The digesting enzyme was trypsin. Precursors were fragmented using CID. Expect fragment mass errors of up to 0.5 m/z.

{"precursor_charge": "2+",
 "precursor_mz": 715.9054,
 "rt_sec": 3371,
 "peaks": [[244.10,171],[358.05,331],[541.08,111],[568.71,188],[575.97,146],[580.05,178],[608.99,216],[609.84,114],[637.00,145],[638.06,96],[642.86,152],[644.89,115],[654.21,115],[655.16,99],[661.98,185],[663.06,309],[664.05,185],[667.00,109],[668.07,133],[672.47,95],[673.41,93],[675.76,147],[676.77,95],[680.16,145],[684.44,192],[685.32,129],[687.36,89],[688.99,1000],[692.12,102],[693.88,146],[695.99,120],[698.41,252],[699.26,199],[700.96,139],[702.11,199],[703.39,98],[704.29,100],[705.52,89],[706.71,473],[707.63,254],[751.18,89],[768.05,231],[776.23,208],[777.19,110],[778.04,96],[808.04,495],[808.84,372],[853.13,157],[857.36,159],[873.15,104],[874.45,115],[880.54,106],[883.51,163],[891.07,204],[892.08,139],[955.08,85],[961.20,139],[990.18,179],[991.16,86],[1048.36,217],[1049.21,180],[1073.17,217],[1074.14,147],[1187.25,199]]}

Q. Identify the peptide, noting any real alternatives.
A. VLAVSNAISFANPK, 0.99

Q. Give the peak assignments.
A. y2 (244.10), y3 (358.05), y5 (575.97), y6 (663.06), precursor-H2O^2+ (706.71), b8-NH3 (751.18), b8 (768.05), y7 (776.23), y7 isotope (777.19), y9 (961.20), y10 (1048.36), y10 isotope (1049.21), b12 (1187.25)

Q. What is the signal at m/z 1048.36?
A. The ion at m/z 1048.36 is y10, corresponding to the last 10 residues (SNAISFANPK), charge 1+.

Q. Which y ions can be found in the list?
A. y2, y3, y5, y6, y7, y9 and y10.